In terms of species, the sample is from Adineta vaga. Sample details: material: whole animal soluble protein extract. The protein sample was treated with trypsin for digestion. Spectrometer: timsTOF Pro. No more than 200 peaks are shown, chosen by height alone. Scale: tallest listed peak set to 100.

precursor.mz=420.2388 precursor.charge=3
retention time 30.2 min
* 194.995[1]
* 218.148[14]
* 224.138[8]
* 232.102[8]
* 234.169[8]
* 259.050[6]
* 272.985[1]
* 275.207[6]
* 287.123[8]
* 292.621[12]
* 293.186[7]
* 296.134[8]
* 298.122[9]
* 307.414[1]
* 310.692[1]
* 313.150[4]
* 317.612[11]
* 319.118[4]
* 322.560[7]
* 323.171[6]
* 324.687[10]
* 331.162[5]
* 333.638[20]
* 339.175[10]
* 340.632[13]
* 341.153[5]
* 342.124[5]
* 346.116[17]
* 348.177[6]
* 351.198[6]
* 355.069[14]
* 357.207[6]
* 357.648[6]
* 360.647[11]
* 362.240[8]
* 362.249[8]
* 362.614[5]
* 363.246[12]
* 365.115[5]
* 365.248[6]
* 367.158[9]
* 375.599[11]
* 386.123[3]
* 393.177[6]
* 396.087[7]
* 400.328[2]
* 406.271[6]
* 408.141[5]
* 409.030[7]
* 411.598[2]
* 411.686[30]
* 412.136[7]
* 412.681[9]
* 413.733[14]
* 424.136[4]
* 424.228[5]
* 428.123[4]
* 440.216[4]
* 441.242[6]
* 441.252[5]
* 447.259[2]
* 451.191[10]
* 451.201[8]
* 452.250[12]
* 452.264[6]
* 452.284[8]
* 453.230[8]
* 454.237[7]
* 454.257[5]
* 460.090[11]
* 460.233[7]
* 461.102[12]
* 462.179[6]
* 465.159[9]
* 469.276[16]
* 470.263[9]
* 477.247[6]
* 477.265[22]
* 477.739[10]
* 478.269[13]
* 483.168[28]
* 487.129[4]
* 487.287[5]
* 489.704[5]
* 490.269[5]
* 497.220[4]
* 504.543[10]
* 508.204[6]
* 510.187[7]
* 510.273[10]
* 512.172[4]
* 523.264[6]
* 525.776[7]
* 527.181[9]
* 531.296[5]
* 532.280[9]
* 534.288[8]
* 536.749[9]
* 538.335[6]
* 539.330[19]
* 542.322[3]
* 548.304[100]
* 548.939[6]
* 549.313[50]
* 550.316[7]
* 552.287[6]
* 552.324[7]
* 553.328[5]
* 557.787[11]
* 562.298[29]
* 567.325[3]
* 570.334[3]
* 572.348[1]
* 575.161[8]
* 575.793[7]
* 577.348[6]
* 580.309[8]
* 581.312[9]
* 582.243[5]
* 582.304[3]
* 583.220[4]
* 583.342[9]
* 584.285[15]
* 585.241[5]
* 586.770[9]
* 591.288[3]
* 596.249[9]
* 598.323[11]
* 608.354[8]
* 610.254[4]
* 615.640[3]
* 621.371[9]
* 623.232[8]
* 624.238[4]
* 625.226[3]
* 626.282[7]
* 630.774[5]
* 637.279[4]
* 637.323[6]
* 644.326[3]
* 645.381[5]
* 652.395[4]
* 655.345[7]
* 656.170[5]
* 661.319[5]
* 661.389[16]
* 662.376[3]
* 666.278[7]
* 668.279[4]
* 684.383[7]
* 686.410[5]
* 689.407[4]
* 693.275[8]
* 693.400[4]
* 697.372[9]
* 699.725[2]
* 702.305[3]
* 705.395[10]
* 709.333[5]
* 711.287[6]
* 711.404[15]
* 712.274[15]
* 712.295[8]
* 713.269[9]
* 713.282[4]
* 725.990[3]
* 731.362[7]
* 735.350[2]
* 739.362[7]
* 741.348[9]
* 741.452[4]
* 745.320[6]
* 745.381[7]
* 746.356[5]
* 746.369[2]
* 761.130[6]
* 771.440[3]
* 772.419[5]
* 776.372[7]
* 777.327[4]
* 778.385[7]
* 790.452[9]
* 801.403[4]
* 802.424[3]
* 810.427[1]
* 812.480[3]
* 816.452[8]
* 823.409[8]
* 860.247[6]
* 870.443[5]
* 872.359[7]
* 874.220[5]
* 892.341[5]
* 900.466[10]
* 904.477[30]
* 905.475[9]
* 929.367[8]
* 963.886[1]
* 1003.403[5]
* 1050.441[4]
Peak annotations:
275.207	y2
362.240	y3
477.265	y4
548.304	y5
661.389	y6
904.477	y8
470.263	b4
598.323	b5
711.404	b6
771.440	y7-18
772.419	y7-17
224.138	b2-18
452.250	b4-18
453.230	b4-17
580.309	b5-18
693.400	b6-18
313.150	int. DSK-18
331.162	int. DSK
478.269	y4 13C
549.313	y5 13C
550.316	y5 13C2
905.475	y8 13C
Ranking:
1. QLIDQIADSKK (prob. 0.99)
Modifications: none
Chemical formula: C54H95N15O19
Monoisotopic mass: 1257.6929 Da
Error: +1.4 ppm
Matched intensity: 22%
Bonds covered: 7 of 10
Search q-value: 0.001
Residues whose order the peaks leave open: Q1-I3